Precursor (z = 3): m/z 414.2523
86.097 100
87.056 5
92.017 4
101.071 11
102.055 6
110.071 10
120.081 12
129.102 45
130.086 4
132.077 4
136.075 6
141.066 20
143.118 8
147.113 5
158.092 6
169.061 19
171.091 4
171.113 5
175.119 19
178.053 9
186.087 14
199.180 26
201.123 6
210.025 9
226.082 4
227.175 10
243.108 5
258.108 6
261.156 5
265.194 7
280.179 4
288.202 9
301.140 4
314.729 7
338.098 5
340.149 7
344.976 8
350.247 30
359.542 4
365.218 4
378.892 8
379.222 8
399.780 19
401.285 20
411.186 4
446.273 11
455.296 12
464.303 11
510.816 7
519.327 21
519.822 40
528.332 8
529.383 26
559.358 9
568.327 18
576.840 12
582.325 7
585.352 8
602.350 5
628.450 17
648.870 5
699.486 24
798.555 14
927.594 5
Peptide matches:
1. ANQEVAVKIIR, 99%
Calculated mass: 1239.7299 Da | Share of listed intensity explained: 67% | Cleavages seen: 10 of 10 | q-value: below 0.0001 | Neutral mass: 1239.735 Da
Matched peaks: y1 = 175.12 | y2 = 288.20 | y3 = 401.29 | y4 = 529.38 | y4^2 = 265.19 | y5 = 628.45 | y5^2 = 314.73 | y6 = 699.49 | y6^2 = 350.25 | y7 = 798.56 | y7^2 = 399.78 | y8 = 927.59 | y8^2 = 464.30 | y9^2 = 528.33 | y10^2 = 585.35 | b2 = 186.09 | y8-18^2 = 455.30 | y9-18^2 = 519.33 | y9-17^2 = 519.82 | y10-17^2 = 576.84 | b2-17 = 169.06 | a2 = 158.09 | int(VA-28) = 143.12 | int(VA) = 171.11 | int(II-28) = 199.18 | int(II) = 227.18 | int(NQ) = 243.11 | int(QE) = 258.11 | imm L/I = 86.10 | imm N = 87.06 | imm Q = 101.07 | imm E = 102.06

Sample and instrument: The study covers Homo sapiens and Mus musculus. The enzyme used for digestion was trypsin. Acquisition instrument: Q Exactive.